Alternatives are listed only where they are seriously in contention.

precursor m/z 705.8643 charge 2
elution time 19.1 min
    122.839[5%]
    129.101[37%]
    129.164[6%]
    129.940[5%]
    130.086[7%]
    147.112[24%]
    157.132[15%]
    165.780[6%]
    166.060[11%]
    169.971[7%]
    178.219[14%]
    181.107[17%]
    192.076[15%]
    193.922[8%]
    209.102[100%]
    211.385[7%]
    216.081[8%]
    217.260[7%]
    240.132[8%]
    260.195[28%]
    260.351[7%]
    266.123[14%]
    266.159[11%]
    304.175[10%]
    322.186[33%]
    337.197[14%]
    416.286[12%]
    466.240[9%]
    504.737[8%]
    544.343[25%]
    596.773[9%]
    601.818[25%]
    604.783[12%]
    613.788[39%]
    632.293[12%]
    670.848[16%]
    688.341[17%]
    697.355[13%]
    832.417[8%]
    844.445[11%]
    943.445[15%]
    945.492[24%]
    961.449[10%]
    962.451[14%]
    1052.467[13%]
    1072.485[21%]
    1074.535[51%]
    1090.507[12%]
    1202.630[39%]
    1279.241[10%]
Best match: AHKETANDGAGVLK, 0.99
Formula: C59H99N19O21
Calculated mass: 1409.7263 Da
Mass error: -8.7 ppm
Matched intensity: 54%
Backbone bonds with an ion: 9 of 13
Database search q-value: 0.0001
Species: Flavobacterium johnsoniae
Measured neutral mass: 1409.714 Da
Order not fixed by the main ion series: A1-H2, A6-D8, G9-A10
Fragment assignments:
147.112	y1
260.195	y2
416.286	y4
544.343	y6
844.445	y9
945.492	y10
1074.535	y11
1202.630	y12
601.818	y12^2
209.102	b2
337.197	b3
466.240	b4
1052.467	b11
129.101	y1-18
130.086	y1-17
181.107	a2
697.355	parent-17^2
266.159	int HK

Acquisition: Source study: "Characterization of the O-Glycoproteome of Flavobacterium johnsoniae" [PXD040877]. The sample material stems from Flavobacterium johnsoniae UW101. Sample details: strain: UW101; material: soluble fraction; extract: SDS-PAGE gel bands, trypsin digest. Digestion was done with trypsin. Instrument of acquisition: Orbitrap Fusion Lumos.